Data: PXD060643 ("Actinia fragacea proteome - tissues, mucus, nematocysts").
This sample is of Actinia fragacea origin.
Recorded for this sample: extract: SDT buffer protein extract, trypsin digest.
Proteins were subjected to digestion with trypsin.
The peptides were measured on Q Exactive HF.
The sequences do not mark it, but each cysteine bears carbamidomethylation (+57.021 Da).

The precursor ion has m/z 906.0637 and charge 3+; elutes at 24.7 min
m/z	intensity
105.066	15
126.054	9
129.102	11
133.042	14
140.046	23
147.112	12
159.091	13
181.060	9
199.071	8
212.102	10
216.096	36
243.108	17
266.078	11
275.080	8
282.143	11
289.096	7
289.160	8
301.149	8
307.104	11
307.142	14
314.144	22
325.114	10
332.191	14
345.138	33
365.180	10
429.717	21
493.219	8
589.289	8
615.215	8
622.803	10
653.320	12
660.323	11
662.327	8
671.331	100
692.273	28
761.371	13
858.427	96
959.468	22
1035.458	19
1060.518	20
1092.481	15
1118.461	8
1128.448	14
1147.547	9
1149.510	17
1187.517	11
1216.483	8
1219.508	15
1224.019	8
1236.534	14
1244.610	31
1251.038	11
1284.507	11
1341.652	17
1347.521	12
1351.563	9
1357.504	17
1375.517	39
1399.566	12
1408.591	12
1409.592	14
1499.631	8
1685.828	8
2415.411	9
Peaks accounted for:
mz,ion
147.112,y1
332.191,y3
589.289,y5
660.323,y6
761.371,y7
858.427,y8
429.717,y8(2+)
959.468,y9
1060.518,y10
1147.547,y11
1244.610,y12
622.803,y12(2+)
1341.652,y13
671.331,y13(2+)
1251.038,y22(2+)
216.096,b2
345.138,b3
1128.448,b9
1375.517,b11
129.102,y1-H2O
662.327,y13-H2O(2+)
199.071,b2-NH3
1357.504,b11-H2O
1347.521,a11
243.108,int(QN)
282.143,int(PPS)
314.144,int(QNA)
133.042,C(cam) immonium
159.091,W immonium
Best candidate: SQEWTETHESCPPSTTPTAEQNAK, probability 0.99
Chemical formula: C112H170N32O45S
Mass error: -0.9 ppm
Backbone bonds with an ion: 14 of 23
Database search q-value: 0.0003
Protein match: Peripheral plasma membrane protein CASK-like (LOC116295316, A0A6P8I282)
Position in protein: 386-409
Order not shown by the fragments: S1-Q2, W4-E9, S10-C11, E20-Q21, N22-A23